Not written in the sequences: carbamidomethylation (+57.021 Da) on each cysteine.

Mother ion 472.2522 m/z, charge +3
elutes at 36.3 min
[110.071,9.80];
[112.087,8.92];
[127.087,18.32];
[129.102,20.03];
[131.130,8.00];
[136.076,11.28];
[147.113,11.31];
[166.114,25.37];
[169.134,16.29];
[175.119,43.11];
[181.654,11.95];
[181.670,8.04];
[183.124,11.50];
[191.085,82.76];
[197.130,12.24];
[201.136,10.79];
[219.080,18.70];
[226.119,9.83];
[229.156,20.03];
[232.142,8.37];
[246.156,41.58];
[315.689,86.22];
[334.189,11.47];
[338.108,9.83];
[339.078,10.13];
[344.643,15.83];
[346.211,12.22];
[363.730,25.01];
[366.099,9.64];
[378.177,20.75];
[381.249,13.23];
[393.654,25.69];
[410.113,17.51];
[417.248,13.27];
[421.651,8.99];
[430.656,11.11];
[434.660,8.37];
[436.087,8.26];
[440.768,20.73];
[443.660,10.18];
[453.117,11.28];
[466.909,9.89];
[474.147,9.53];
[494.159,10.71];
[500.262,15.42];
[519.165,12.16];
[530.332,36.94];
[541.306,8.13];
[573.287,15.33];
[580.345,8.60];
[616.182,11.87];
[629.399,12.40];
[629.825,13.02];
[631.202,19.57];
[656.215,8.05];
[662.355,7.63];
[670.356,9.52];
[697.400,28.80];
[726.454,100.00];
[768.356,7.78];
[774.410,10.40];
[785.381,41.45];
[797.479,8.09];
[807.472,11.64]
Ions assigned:
175.119	y1
166.114	y2(2+)
315.689	y5(2+)
573.287	y10(2+)
629.825	y11(2+)
541.306	b5
670.356	b6
785.381	b7
500.262	y4-NH3
127.087	b2-NH3(2+)
768.356	b7-NH3
112.087	immonium R-NH3
Assignment: RIAEAEDLGERR
Match confidence: 0.99
Other contenders: -
PTMs: none
Calculated mass: 1413.7324 Da
Bonds covered: 7 of 11
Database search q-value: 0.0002
Further peaks fit a co-eluting peptide: M[Oxidation]APVLAAQK [z=2] - y1 147.113, b2 219.080, y3 346.211, y4 417.248, y5 530.332, y6 629.399, y7 726.454

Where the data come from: The biological source of the sample is Mycobacterium tuberculosis H37Rv. For digestion, trypsin was used. The spectra were recorded on Orbitrap Eclipse.